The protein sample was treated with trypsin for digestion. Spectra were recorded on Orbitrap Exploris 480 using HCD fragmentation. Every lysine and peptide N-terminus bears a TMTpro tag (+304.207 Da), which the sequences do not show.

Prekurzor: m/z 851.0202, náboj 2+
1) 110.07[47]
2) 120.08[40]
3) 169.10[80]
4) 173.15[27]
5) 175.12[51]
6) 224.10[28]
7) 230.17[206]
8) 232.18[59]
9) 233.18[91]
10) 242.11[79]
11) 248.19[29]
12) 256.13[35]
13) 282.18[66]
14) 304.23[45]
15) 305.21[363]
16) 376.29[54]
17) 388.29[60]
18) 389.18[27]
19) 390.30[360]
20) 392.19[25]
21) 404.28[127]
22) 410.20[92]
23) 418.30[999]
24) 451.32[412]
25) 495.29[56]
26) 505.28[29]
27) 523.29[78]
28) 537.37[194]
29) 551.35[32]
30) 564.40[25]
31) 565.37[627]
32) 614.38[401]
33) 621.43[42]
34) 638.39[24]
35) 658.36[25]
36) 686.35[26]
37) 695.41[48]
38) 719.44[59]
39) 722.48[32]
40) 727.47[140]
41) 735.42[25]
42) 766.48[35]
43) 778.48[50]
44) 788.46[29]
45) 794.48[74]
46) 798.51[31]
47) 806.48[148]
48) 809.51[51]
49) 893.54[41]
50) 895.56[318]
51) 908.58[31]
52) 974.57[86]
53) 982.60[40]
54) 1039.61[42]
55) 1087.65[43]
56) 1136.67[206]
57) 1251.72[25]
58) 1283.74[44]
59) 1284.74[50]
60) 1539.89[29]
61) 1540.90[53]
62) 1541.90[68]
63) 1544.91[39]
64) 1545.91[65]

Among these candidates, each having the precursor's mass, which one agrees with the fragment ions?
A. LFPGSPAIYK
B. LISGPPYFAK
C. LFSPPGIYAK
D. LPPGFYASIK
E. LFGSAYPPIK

Answer: A, LFPGSPAIYK.

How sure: 0.99
Annotation:
- 418.30: b1
- 565.37: b2
- 451.32: y1
- 614.38: y2
- 305.21: whole tag
- 390.30: a1
- 895.56: y5
- 1136.67: y8
- 537.37: a2
- 806.48: b5
- 727.47: y3
- 410.20: internal PGSPA
- 974.57: b7
- 169.10: internal PA
- 242.11: internal PGS
- 523.29: internal PGSPAI
- 282.18: internal PAI
- 719.44: b4
- 1284.74: y9 iso1
- 778.48: a5
- 1283.74: y9
- 1087.65: b8
- 1039.61: y7
- 120.08: imm F
- 982.60: y6
- 256.13: internal SPA
- 798.51: y4
- 788.46: b5-18
- 224.10: internal PGS-18
- 389.18: internal FPGS
Further peaks fit a co-eluting peptide: VFSGVVSTGLK [z=2] - b2 551.35, y2 564.40, y3 621.43, b3 638.39, b4 695.41, y4 722.48, b5 794.48, y5 809.51, b6 893.54, y6 908.58